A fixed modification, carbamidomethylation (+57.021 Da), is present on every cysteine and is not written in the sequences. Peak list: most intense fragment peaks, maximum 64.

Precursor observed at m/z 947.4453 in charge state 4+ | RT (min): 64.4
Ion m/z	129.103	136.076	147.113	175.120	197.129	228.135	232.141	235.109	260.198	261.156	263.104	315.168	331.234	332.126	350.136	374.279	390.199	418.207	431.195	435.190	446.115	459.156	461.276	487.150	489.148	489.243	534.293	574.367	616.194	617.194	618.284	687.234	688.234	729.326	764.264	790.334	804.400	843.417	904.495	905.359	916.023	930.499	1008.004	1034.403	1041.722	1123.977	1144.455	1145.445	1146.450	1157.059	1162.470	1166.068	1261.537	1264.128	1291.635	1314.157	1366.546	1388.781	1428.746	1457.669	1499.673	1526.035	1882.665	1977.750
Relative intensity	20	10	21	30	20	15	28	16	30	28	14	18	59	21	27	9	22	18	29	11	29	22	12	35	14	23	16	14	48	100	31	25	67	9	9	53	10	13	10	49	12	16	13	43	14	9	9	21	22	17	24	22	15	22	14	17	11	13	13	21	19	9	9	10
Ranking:
#1 DFSVQIKFPDREENAVHSTEPVVQEN(deam)GDEAGEGR	0.90
Modified residues: deamidation on N26
Precursor mass error: +3.1 ppm
Matched intensity: 38%
Precursor neutral mass: 3785.752 Da
Peak assignments: 175.120 [y1], 232.141 [y2], 418.207 [y4], 489.243 [y5], 618.284 [y6], 790.334 [y8], 905.359 [y9], 1034.403 [y10], 1162.470 [y11], 1261.537 [y12], 1457.669 [y14], 729.326 [y14++], 263.104 [b2], 350.136 [b3], 1144.455 [y11-H2O], 1145.445 [y11-NH3], 332.126 [b3-H2O], 431.195 [b4-H2O], 1157.059 [b20-NH3++], 235.109 [a2], 315.168 [int SVQ], 1146.450 [y11-NH3 isotope]

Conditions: This one is from Homo sapiens. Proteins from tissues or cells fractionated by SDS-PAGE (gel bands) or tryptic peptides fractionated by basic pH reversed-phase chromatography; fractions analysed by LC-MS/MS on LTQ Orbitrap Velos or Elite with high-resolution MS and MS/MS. Protease: trypsin. Ion dissociation was performed by HCD.